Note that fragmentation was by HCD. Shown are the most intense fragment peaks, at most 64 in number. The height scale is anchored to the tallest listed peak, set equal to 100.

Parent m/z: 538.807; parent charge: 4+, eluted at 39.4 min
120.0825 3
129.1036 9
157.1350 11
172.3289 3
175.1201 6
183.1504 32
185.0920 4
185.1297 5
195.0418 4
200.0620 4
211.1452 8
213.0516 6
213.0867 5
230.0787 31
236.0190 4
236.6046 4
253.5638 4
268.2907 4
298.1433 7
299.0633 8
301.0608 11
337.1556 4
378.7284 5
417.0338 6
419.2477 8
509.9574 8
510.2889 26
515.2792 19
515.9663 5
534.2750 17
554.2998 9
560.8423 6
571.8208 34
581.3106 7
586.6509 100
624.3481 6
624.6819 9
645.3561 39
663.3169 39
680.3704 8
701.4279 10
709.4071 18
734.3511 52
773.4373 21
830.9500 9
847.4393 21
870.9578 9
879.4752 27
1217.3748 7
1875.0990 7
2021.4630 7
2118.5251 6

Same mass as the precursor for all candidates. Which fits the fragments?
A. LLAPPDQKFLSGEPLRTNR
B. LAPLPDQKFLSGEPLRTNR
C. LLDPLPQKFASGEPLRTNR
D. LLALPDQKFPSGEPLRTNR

B: LAPLPDQKFLSGEPLRTNR.

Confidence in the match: very strong, 99%
Fragment matches:
y1	175.1201
y6 2+	378.7284
y9 2+	515.2792
y10 2+	571.8208
y11 2+	645.3561
y12 2+	709.4071
y13 2+	773.4373
y14 2+	830.9500
y14 3+	554.2998
y15 2+	879.4752
y15 3+	586.6509
y16 3+	624.3481
y18 3+	680.3704
b2	185.1297
y15-NH3 2+	870.9578
a2	157.1350
PL-CO internal	183.1504
PD-CO internal	185.0920
PL internal	211.1452
PD internal	213.0867
imm. F	120.0825
y16 3+ iso1	624.6819